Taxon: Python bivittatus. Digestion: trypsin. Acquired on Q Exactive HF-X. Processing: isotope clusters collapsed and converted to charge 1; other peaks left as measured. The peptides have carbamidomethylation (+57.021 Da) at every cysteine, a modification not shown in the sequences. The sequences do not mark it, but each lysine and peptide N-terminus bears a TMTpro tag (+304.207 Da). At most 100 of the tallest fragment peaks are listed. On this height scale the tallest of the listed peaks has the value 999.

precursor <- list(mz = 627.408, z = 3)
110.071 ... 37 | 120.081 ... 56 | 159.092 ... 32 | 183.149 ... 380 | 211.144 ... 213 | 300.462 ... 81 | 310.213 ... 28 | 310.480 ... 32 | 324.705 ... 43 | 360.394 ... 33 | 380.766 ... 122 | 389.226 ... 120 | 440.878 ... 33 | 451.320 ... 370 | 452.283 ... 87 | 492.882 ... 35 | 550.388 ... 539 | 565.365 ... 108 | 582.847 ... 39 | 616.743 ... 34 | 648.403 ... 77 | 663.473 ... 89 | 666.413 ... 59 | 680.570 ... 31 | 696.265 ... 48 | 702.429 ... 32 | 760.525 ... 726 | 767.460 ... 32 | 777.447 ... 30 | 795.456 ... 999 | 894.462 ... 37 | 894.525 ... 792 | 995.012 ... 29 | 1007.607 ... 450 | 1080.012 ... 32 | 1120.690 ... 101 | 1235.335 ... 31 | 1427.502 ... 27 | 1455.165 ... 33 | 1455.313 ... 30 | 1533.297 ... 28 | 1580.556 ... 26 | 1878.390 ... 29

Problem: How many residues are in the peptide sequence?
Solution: Its length is 11 residues.

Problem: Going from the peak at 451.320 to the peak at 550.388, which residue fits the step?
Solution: Peak-to-peak difference 99.068; matches valine (V), residue mass 99.068.

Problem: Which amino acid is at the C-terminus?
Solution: The residue is lysine (K).

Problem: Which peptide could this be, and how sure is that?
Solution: {"FLTEVLIPIVK": 0.99}

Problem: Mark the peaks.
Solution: 120.081: Imm-F; 183.149: internal IP-28; 211.144: internal IP; 310.213: internal PIV; 380.766: y4(2+); 451.320: y1; 452.283: b1; 550.388: y2; 565.365: b2; 648.403: b3-18; 663.473: y3; 666.413: b3; 760.525: y4; 767.460: a4; 777.447: b4-18; 795.456: b4; 894.525: b5; 1007.607: b6; 1120.690: b7